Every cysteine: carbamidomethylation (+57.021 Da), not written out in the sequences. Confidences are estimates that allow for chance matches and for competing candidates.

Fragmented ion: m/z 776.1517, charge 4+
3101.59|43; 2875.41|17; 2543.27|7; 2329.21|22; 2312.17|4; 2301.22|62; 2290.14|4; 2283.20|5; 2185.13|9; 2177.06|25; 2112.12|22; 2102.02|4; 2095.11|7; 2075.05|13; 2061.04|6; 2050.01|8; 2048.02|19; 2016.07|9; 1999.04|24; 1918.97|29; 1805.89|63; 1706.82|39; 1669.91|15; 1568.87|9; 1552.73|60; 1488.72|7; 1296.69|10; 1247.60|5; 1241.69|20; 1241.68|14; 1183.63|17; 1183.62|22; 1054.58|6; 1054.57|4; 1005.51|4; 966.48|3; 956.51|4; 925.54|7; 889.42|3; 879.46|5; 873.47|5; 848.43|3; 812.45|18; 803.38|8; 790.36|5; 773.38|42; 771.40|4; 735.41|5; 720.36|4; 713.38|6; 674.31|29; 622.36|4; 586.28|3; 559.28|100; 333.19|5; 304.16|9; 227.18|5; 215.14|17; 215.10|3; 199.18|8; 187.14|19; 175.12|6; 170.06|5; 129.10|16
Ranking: unknown
Neutral mass: 3100.578 Da

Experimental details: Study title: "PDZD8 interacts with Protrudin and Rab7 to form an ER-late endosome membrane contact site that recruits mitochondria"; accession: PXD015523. The analysed material came from Homo sapiens. Sample details: strain: HCT116; material: cells; treatment: DSP crosslinking; extract: immunoprecipitation, on-bead tryptic digest. Enzymatic digestion was performed using trypsin. Tandem mass spectra were obtained on Q Exactive Plus. Processing: isotope clusters collapsed and converted to charge 1; other peaks left as measured.